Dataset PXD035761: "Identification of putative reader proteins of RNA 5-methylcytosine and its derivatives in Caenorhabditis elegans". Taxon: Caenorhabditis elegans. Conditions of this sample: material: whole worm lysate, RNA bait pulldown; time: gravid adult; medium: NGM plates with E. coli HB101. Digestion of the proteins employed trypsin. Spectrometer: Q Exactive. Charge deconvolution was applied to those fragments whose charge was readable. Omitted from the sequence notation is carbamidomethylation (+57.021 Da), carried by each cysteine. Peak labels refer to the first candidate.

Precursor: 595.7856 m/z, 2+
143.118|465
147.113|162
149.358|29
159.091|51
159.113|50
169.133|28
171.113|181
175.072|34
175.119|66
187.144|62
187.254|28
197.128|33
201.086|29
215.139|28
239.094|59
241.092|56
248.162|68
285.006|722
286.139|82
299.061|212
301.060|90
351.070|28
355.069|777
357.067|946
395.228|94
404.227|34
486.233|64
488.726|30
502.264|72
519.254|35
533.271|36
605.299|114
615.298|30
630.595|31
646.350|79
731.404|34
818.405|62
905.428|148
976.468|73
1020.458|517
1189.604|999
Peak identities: 175.119: y1 | 404.227: y3 | 533.271: y4 | 646.350: y5 | 818.405: y7 | 905.428: y8 | 1020.458: y9 | 171.113: b2 | 286.139: b3 | 143.118: a2
Matches:
* AVDSGDIEQTR 99%
Modifications: none | Calculated monoisotopic mass: 1189.5575 Da | Matched intensity: 25% | Cleavages seen: 7 of 10 | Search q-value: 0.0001 | From protein: Histone H1.X (hil-1, Q18336) | Protein positions: 90-100 | Species: Caenorhabditis elegans | Precursor neutral mass: 1189.557 Da | Stretches of unproven order: A1-V2, G5-D6, Q9-T10